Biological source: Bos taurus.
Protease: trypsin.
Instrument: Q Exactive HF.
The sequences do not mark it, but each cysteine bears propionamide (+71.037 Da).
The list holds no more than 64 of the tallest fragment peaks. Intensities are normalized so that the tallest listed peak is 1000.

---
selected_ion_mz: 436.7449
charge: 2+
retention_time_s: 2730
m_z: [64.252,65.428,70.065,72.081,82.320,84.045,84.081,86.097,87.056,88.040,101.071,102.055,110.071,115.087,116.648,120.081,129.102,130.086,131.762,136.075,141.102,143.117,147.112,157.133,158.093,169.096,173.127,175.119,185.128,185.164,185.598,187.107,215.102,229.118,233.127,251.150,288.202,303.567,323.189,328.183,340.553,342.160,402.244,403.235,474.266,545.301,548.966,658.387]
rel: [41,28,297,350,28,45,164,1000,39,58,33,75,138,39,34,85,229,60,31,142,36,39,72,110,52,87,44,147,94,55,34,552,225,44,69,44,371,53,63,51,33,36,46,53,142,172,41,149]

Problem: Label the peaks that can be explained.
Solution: 86.097 is L/I immonium, 187.107 is a2+, 288.202 is y2+, 72.081 is V immonium, 215.102 is b2+, 545.301 is y5+, 658.387 is y6+, 175.119 is y1+, 474.266 is y4+, 157.133 is internal LA-CO, 185.128 is internal LA, 88.040 is a1+, 158.093 is y1-NH3+, 328.183 is b3+, 229.118 is internal DL

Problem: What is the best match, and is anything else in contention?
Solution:
* DVLAADLR (confident)

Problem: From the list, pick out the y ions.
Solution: y1, y2, y4, y5 and y6.

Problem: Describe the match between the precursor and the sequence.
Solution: Error -1.2 ppm vs. calculated m/z 436.7454.

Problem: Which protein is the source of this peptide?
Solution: Poly [ADP-ribose] polymerase (PARP16, A0A3Q1M0E5), residues 80 to 87.